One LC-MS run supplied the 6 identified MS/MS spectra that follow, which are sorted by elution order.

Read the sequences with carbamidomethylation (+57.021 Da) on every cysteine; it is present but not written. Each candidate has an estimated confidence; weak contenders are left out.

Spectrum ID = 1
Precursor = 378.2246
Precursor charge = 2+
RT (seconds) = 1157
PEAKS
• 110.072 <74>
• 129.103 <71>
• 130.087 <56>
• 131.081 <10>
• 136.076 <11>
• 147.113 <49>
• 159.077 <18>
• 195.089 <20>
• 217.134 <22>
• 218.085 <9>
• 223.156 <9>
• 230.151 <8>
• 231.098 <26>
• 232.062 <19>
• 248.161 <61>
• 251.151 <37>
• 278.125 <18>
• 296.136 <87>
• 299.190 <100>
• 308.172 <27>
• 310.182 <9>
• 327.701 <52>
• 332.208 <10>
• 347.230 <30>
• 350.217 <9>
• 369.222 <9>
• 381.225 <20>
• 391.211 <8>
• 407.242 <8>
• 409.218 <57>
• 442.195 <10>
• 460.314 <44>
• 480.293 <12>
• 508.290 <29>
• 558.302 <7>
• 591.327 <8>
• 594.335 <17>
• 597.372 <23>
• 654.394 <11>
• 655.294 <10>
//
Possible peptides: {"TGHLVTK": "confident"}
Precursor mass error: +1.2 ppm; Intensity explained: 87%; Bond coverage: 6 of 6
Peak annotations:
m/z 299.190: y5²⁺
m/z 296.136: b3
m/z 110.072: immonium H
m/z 129.103: y1-H2O
m/z 248.161: y2
m/z 409.218: b4
m/z 130.087: y1-NH3
m/z 327.701: y6²⁺
m/z 147.113: y1
m/z 460.314: y4
m/z 251.151: int(HL)
m/z 347.230: y3
m/z 508.290: b5
m/z 308.172: int(GHL)
m/z 597.372: y5
m/z 195.089: int(GH)
m/z 381.225: a4
m/z 159.077: b2
m/z 278.125: b3-H2O
m/z 480.293: a5
m/z 654.394: y6
m/z 131.081: a2
m/z 350.217: int(HLV)
m/z 369.222: precursor-H2O²⁺
m/z 223.156: int(HL-CO)
m/z 407.242: int(GHLV)
m/z 591.327: b6-H2O
m/z 230.151: y2-H2O
m/z 391.211: b4-H2O

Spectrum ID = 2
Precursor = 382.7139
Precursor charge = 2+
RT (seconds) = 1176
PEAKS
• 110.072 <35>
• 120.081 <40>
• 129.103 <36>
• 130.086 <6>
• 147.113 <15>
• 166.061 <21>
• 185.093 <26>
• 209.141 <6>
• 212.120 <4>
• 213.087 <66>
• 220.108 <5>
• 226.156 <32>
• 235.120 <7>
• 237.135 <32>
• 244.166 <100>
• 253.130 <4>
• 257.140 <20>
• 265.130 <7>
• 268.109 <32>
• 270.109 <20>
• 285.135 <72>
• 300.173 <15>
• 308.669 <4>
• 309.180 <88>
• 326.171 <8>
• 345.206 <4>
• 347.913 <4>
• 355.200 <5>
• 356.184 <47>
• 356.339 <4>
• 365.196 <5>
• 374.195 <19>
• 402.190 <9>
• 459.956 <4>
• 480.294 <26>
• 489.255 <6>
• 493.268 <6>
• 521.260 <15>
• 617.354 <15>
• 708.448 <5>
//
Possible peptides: {"FHVHPK": "probable"}
Precursor mass error: +0.4 ppm; Intensity explained: 65%; Bond coverage: 4 of 5
Peak annotations:
m/z 244.166: y2
m/z 309.180: y5²⁺
m/z 285.135: b2
m/z 120.081: immonium F
m/z 129.103: y1-H2O
m/z 110.072: immonium H
m/z 237.135: int(HV)
m/z 226.156: y2-H2O
m/z 480.294: y4
m/z 257.140: a2
m/z 374.195: int(HVH)
m/z 617.354: y5
m/z 147.113: y1
m/z 521.260: b4
m/z 235.120: int(HP)
m/z 130.086: y1-NH3
m/z 493.268: a4
m/z 209.141: int(HV-CO)

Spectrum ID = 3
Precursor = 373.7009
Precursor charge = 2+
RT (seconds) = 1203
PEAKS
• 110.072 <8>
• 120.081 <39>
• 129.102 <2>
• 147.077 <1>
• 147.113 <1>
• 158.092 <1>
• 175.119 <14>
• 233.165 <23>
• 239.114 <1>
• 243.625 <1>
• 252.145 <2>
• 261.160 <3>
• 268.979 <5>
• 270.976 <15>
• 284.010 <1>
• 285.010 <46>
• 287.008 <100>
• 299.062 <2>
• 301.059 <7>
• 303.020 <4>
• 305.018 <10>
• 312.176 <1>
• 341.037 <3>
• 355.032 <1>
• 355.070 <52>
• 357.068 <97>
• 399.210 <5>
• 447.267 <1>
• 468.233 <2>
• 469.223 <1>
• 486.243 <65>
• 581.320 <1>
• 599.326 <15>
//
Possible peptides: {"FLSSHR": "probable"}
Precursor mass error: +0.2 ppm; Intensity explained: 34%; Bond coverage: 5 of 5
Peak annotations:
m/z 486.243: y4
m/z 120.081: immonium F
m/z 233.165: a2
m/z 599.326: y5
m/z 175.119: y1
m/z 110.072: immonium H
m/z 399.210: y3
m/z 261.160: b2
m/z 468.233: y4-H2O
m/z 243.625: y4²⁺
m/z 312.176: y2
m/z 581.320: y5-H2O
m/z 158.092: y1-NH3

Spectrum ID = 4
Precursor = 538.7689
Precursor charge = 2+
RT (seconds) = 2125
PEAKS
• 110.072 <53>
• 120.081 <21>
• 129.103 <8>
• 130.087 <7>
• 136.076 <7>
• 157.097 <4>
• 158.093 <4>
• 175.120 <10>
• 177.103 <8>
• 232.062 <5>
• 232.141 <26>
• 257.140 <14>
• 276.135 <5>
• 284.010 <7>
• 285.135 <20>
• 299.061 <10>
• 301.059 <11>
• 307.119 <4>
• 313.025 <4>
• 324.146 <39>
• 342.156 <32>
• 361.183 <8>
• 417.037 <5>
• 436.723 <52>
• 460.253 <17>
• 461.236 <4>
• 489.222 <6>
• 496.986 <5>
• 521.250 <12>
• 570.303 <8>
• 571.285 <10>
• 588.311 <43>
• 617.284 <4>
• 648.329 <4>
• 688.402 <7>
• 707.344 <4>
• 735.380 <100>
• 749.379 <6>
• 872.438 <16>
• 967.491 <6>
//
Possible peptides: {"GFHFQVEGR": "confident"}
Precursor mass error: +3.1 ppm; Intensity explained: 80%; Bond coverage: 7 of 8
Peak annotations:
m/z 735.380: y6
m/z 110.072: immonium H
m/z 436.723: y7²⁺
m/z 588.311: y5
m/z 324.146: b3-H2O
m/z 342.156: b3
m/z 232.141: y2
m/z 120.081: immonium F
m/z 285.135: int(FH)
m/z 460.253: y4
m/z 872.438: y7
m/z 257.140: int(FH-CO)
m/z 571.285: y5-NH3
m/z 175.120: y1
m/z 177.103: a2
m/z 570.303: y5-H2O
m/z 361.183: y3
m/z 489.222: b4
m/z 276.135: int(FQ)
m/z 158.093: y1-NH3
m/z 617.284: b5

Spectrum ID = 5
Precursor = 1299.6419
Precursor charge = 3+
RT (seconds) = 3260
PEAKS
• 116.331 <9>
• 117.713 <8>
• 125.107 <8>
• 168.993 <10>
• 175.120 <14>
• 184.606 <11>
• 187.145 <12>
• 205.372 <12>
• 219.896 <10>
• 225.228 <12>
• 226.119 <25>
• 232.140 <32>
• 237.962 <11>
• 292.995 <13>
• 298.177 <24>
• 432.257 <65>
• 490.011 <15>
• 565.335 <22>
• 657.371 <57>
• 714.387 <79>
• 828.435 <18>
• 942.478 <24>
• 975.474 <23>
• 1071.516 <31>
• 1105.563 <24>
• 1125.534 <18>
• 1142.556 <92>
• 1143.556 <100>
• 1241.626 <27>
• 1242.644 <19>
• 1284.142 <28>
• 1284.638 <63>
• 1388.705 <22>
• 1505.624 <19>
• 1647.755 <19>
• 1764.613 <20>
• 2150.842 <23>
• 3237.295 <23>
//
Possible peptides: {"TITVSVADVNDNTPNFPQPQQELFVAENNGPGASLGR": "probable"}
Precursor mass error: +1.6 ppm; Intensity explained: 70%; Bond coverage: 12 of 36
Peak annotations:
m/z 1143.556: y12 M+1
m/z 1142.556: y12
m/z 714.387: y8
m/z 432.257: y4
m/z 1284.638: y24²⁺ M+1
m/z 657.371: y7
m/z 232.140: y2
m/z 1071.516: y11
m/z 1284.142: y24²⁺
m/z 1241.626: y13
m/z 226.119: int(PQ)
m/z 298.177: b3-H2O
m/z 942.478: y10
m/z 1388.705: y14
m/z 828.435: y9
m/z 1125.534: y12-NH3
m/z 175.120: y1
m/z 187.145: a2

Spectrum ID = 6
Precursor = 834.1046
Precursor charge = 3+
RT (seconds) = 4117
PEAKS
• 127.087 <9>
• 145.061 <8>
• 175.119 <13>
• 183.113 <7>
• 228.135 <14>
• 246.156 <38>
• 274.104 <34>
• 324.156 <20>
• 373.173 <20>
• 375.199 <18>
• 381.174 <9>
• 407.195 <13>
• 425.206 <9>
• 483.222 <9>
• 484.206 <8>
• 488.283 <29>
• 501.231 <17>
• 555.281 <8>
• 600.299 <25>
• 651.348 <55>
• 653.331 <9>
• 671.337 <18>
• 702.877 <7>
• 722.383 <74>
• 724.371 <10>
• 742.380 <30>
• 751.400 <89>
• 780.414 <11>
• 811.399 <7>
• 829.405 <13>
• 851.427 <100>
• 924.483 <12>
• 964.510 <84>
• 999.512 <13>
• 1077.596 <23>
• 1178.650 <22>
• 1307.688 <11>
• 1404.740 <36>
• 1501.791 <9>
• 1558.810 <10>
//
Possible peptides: {"SGEVQVAASLGPPETLLEAYIEAR": "confident"}
Precursor mass error: +2.5 ppm; Intensity explained: 94%; Bond coverage: 22 of 23
Peak annotations:
m/z 851.427: y7
m/z 751.400: y13²⁺
m/z 964.510: y8
m/z 722.383: y6
m/z 651.348: y5
m/z 246.156: y2
m/z 1404.740: y12
m/z 274.104: b3
m/z 742.380: b8
m/z 488.283: y4
m/z 600.299: b6
m/z 1077.596: y9
m/z 1178.650: y10
m/z 373.173: b4
m/z 324.156: int(PPE)
m/z 671.337: b7
m/z 375.199: y3
m/z 501.231: b5
m/z 228.135: int(VQ)
m/z 175.119: y1
m/z 999.512: b11
m/z 829.405: b9
m/z 924.483: b10-H2O
m/z 1307.688: y11
m/z 1558.810: y14
m/z 425.206: int(PPET)
m/z 1501.791: y13
m/z 483.222: b5-H2O
m/z 653.331: b7-H2O
m/z 381.174: int(GPPE)
m/z 145.061: b2
m/z 484.206: b5-NH3
m/z 702.877: y12²⁺
m/z 811.399: b9-H2O

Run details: Organism(s): Homo sapiens. Protein cleavage by trypsin. The peptide ions were fragmented by HCD.